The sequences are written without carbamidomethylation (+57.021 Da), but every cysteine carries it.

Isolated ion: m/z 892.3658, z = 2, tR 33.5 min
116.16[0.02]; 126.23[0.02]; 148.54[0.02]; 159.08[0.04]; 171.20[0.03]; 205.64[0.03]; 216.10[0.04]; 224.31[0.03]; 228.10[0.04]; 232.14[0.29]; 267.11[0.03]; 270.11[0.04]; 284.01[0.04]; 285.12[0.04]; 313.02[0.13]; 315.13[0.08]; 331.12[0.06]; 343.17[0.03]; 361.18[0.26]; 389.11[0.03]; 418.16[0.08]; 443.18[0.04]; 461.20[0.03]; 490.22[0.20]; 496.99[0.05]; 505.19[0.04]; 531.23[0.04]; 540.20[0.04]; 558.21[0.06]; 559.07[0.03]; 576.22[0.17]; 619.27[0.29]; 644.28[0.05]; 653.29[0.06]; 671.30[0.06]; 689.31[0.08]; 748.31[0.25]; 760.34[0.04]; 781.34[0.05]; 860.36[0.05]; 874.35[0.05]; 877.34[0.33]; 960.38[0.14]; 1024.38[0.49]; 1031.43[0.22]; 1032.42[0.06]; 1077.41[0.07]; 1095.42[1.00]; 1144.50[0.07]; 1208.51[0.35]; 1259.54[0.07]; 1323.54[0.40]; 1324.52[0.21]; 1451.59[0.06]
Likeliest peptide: ASSSQDLAM(ox)EEEEEGR
Conf.: 99%
Competing matches: none found
Modifications: oxidation on M9
Molecular formula: C68H110N20O34S
Protein: Period circadian protein homolog 1 (PER1, O15534)
Taxon: Homo sapiens
Neutral mass: 1782.717 Da
Assigned peaks:
116.16[0.02] [?]; 126.23[0.02] [?]; 148.54[0.02] [?]; 159.08[0.04] [b2]; 171.20[0.03] [?]; 205.64[0.03] [?]; 216.10[0.04] [int. SQ]; 224.31[0.03] [?]; 228.10[0.04] [b3-H2O]; 232.14[0.29] [y2]; 267.11[0.03] [?]; 270.11[0.04] [?]; 284.01[0.04] [?]; 285.12[0.04] [?]; 313.02[0.13] [?]; 315.13[0.08] [b4-H2O]; 331.12[0.06] [int. SQD]; 343.17[0.03] [y3-H2O]; 361.18[0.26] [y3]; 389.11[0.03] [?]; 418.16[0.08] [int. SSQD]; 443.18[0.04] [b5-H2O]; 461.20[0.03] [b5]; 490.22[0.20] [y4]; 496.99[0.05] [?]; 505.19[0.04] [?]; 531.23[0.04] [?]; 540.20[0.04] [?]; 558.21[0.06] [b6-H2O]; 559.07[0.03] [?]; 576.22[0.17] [b6]; 619.27[0.29] [y5]; 644.28[0.05] [?]; 653.29[0.06] [?]; 671.30[0.06] [b7-H2O]; 689.31[0.08] [b7]; 748.31[0.25] [y6]; 760.34[0.04] [b8]; 781.34[0.05] [?]; 860.36[0.05] [?]; 874.35[0.05] [?]; 877.34[0.33] [y7]; 960.38[0.14] [y8-CH4SO]; 1024.38[0.49] [y8]; 1031.43[0.22] [y9-CH4SO]; 1032.42[0.06] [?]; 1077.41[0.07] [y9-H2O]; 1095.42[1.00] [y9]; 1144.50[0.07] [?]; 1208.51[0.35] [y10]; 1259.54[0.07] [y11-CH4SO]; 1323.54[0.40] [y11]; 1324.52[0.21] [?]; 1451.59[0.06] [y12]

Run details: Source organism: Homo sapiens. The peptides come from proteins digested with trypsin. Ion dissociation was performed by HCD.